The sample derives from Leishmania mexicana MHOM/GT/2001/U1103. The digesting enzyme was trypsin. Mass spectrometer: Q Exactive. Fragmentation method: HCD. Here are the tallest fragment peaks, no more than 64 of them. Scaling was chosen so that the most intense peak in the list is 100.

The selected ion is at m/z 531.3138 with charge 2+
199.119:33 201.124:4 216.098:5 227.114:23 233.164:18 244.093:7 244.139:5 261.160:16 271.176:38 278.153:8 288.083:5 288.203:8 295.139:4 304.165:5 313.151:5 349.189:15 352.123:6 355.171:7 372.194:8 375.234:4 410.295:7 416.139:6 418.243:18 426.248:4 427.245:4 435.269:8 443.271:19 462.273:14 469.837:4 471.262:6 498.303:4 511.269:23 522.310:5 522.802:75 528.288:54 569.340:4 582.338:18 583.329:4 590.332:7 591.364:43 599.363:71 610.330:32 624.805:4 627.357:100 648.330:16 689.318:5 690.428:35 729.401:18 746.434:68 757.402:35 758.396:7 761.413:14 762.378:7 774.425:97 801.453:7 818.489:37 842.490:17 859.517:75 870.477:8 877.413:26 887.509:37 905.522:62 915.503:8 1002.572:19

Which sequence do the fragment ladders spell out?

The neutral mass of the precursor (m/z 531.3138, 2+) is 1060.613 Da.

y ladder as read from the C-terminus, with water plus a proton (19.018) as the base:
y2 288.203: +269.185 = a gap (could be L/I + R, in either order)
y3 435.269: +147.066 = F
y? 591.364: +156.095 = a gap (could be R, or G + V, in either order)
y? 690.428: +99.064 = V
y? 818.489: +128.061 = Q
y? 905.522: +87.033 = S
Remainder from the last y ion to MH+: 156.10 = R

Take a proton (1.007) as the start and read the b series from the N-terminus:
b2 244.139: +243.132 = a gap (could be D + K, or R + S, in either order)
b3 372.194: +128.055 = Q
b4 471.262: +99.068 = V
b5 528.288: +57.026 = G
b6 627.357: +99.069 = V
b7 774.425: +147.068 = F
b8 887.509: +113.084 = L/I
What is left from the last b ion to MH+ less water: 156.10 = R

Match: RSQVGVFLR, calculated mass 1060.614 Da. The masses do not tell L from I, so that choice is not read from the ladders.

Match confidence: 99%
Peaks accounted for:
mz,ion
288.203,y2
435.269,y3
591.364,y5
690.428,y6
818.489,y7
905.522,y8
244.139,b2
372.194,b3
471.262,b4
528.288,b5
627.357,b6
774.425,b7
887.509,b8
271.176,y2-NH3
418.243,y3-NH3
801.453,y7-NH3
227.114,b2-NH3
355.171,b3-NH3
610.330,b6-NH3
757.402,b7-NH3
870.477,b8-NH3
443.271,a4
599.363,a6
746.434,a7
859.517,a8
522.310,parent-H2O++
522.802,parent-NH3++
216.098,internal-SQ
233.164,internal-FL-CO
261.160,internal-FL
304.165,internal-GVF